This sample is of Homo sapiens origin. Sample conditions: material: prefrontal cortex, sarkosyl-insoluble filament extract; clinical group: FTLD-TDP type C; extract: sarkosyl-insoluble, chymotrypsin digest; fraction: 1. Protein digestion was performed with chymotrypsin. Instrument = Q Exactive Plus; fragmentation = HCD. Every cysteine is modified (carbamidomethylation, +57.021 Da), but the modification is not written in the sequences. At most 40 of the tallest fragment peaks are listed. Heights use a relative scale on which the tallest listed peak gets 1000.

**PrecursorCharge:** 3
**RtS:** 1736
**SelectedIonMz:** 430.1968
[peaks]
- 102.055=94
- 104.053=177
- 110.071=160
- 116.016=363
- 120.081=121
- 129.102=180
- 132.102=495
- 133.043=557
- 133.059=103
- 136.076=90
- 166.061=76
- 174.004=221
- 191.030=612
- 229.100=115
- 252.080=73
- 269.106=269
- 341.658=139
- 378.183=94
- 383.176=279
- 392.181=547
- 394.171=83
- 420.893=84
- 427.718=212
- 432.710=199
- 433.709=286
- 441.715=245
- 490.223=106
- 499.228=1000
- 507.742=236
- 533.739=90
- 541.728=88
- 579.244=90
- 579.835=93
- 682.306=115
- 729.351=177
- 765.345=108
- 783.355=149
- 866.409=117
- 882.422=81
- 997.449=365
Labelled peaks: 102.06: E immonium | 104.05: M immonium | 110.07: H immonium | 132.10: y1 | 133.04: C(cam) immonium | 269.11: b2 | 341.66: b5^2 | 383.18: b6-H2O^2 | 392.18: b6^2 | 432.71: b7-H2O^2 | 441.72: b7^2 | 490.22: b8-H2O^2 | 499.23: b8^2 | 579.24: b9^2 | 682.31: b5 | 765.35: b6-H2O | 783.36: b6 | 882.42: b7 | 997.45: b8
Plausible peptides:
- MHRQETVDCL: 99%
Mods: only the fixed ones
Monoisotopic mass: 1287.5700 Da
Mass error: -1.1 ppm
Observed mass: 1287.569 Da
Peptide ends: one end was not made by the enzyme
Order taken from the database: M1-H2, R3-E5